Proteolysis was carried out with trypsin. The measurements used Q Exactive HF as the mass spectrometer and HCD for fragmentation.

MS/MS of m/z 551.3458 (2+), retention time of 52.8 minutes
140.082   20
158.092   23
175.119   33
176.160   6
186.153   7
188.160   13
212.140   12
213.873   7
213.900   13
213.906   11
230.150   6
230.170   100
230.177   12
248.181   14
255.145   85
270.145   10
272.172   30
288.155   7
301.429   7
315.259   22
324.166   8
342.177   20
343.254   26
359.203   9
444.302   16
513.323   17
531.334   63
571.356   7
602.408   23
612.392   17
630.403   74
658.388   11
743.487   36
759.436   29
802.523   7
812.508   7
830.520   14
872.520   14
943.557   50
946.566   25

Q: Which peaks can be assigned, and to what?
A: y1 +R at 175.119, y2 +P at 272.172, y3 +S at 359.203, y5 +VL at 571.356, y6 +S at 658.388, y7 +T at 759.436, b1 +[TMT6plex]-L at 343.254, b2 +T at 444.302, b3 +S at 531.334, b4 +V at 630.403, b5 +L at 743.487, b6 +S at 830.520, y1-NH3 at 158.092, y2-NH3 at 255.145, y3-NH3 at 342.177, b3-H2O at 513.323, b4-H2O at 612.392, b6-H2O at 812.508, a1 at 315.259, a4 at 602.408, a6 at 802.523, internal-TSV-H2O at 270.145, internal-TSV at 288.155, intact tag at 230.170

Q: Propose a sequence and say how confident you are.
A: [TMT6plex]-LTSVLSPR
Probability: 99%

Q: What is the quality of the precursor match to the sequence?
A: Calc. m/z 551.3451, error +1.3 ppm.

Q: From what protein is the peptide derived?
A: Rho guanine nucleotide exchange factor 17 (Arhgef17, Q80U35), residues 901 to 908.

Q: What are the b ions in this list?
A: b1, b2, b3, b4, b5 and b6.